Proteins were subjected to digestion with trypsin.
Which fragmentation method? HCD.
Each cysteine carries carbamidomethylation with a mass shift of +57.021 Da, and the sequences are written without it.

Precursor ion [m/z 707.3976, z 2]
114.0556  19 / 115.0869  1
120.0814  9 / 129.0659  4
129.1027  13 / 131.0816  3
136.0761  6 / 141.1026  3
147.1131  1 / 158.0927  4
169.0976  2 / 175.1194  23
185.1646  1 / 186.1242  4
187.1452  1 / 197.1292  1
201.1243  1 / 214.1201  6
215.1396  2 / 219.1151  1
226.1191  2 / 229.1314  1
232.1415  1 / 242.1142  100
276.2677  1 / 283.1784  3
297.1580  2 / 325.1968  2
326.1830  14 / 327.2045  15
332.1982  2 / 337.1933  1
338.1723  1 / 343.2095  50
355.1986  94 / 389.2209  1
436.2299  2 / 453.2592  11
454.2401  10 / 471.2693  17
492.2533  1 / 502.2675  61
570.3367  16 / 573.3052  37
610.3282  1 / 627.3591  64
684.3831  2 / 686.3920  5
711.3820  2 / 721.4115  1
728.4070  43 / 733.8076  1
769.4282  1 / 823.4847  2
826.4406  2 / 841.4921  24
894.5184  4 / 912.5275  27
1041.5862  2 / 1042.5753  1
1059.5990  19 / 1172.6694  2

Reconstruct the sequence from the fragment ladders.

From precursor m/z 707.3976 and charge 2+, the neutral mass comes to 1412.781 Da.

y series, C-terminal residue first, counted from water plus a proton (19.018):
y1 175.1194: +156.1016 = R
y3 343.2095: +168.0901 = a gap that fits A + P (order open)
y4 471.2693: +128.0598 = Q
y5 570.3367: +99.0674 = V
y6 627.3591: +57.0224 = G
y7 728.4070: +101.0479 = T
y8 841.4921: +113.0851 = L/I
y9 912.5275: +71.0354 = A
y10 1059.5990: +147.0715 = F
From: last y ion; to: whole peptide (MH+); difference: 354.19 = a stretch of undetermined residues

Starting from a proton (1.007), the b series reads from the N-terminus:
b1 114.0556: +113.0483 = A with the terminal +42.01
b2 242.1142: +128.0586 = Q
b3 355.1986: +113.0844 = L/I
b4 502.2675: +147.0689 = F
b5 573.3052: +71.0377 = A
b6 686.3920: +113.0868 = L/I

That gives [+42.0106]-AQLFALTGVQ[168.0901 Da]R; these steps do not settle the rest. Leu and Ile weigh the same, so both are written L.

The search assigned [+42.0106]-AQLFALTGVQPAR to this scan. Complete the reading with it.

168.0901 Da is PA, whose residues add up to 168.090.
Whole peptide: calculated 1412.778 Da, measured 1412.781.

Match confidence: 99%
Peak assignments: 114.06 -> b1, 120.08 -> Imm-F, 141.10 -> internal-PA-CO, 158.09 -> y1-NH3, 169.10 -> internal-PA, 175.12 -> y1, 187.15 -> internal-LT-CO, 197.13 -> internal-LT-H2O, 214.12 -> a2, 215.14 -> internal-LT, 219.12 -> internal-FA, 226.12 -> internal-QP, 229.13 -> y2-NH3, 242.11 -> b2, 297.16 -> internal-QPA, 325.20 -> y3-H2O, 326.18 -> y3-NH3, 327.20 -> a3, 332.20 -> internal-LFA, 338.17 -> b3-NH3, 343.21 -> y3, 355.20 -> b3, 389.22 -> internal-QLF, 453.26 -> y4-H2O, 454.24 -> y4-NH3, 471.27 -> y4, 502.27 -> b4, 570.34 -> y5, 573.31 -> b5, 610.33 -> y6-NH3, 627.36 -> y6, 686.39 -> b6, 711.38 -> y7-NH3, 728.41 -> y7, 769.43 -> b7-H2O, 823.48 -> y8-H2O, 826.44 -> b8-H2O, 841.49 -> y8, 894.52 -> y9-H2O, 912.53 -> y9, 1041.59 -> y10-H2O, 1042.58 -> y10-NH3, 1059.60 -> y10